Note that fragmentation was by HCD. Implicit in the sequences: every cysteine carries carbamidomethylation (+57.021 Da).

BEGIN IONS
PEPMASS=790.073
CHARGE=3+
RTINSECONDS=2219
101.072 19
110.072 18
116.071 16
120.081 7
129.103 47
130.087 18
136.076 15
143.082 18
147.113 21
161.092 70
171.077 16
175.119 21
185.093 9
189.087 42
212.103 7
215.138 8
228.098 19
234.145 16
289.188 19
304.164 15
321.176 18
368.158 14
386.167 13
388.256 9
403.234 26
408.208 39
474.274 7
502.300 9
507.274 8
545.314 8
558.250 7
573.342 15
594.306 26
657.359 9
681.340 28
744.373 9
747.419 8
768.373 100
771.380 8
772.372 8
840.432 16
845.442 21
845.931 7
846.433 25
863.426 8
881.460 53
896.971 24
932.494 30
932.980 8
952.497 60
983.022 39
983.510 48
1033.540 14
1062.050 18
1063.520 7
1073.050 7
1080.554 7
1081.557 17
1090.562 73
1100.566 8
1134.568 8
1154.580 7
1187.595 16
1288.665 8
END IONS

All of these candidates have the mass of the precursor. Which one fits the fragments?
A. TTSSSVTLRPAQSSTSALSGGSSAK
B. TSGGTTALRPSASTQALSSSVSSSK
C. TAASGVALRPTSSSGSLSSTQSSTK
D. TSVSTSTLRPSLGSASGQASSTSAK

Option B. Series b and y, matched ions: 1 for A, 25 for B, 2 for C and 3 for D.

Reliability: very high, 99%
Ion assignments: 101.072 -> imm Q, 129.103 -> y1-H2O, 130.087 -> y1-NH3, 147.113 -> y1, 161.092 -> y3++, 171.077 -> b2-H2O, 185.093 -> int(PS), 189.087 -> b2, 228.098 -> b3-H2O, 234.145 -> y2, 321.176 -> y3, 386.167 -> b5-H2O, 408.208 -> y4, 507.274 -> y5, 558.250 -> b7-H2O, 594.306 -> y6, 681.340 -> y7, 744.373 -> b16++, 768.373 -> y8, 840.432 -> y17++, 845.442 -> b9, 881.460 -> y9, 896.971 -> y18++, 932.494 -> y19++, 952.497 -> y10, 983.022 -> y20++, 1033.540 -> y21++, 1062.050 -> y22++, 1063.520 -> y11-NH3, 1080.554 -> y11, 1081.557 -> y23-H2O++, 1090.562 -> y23++, 1100.566 -> b12, 1187.595 -> b13, 1288.665 -> b14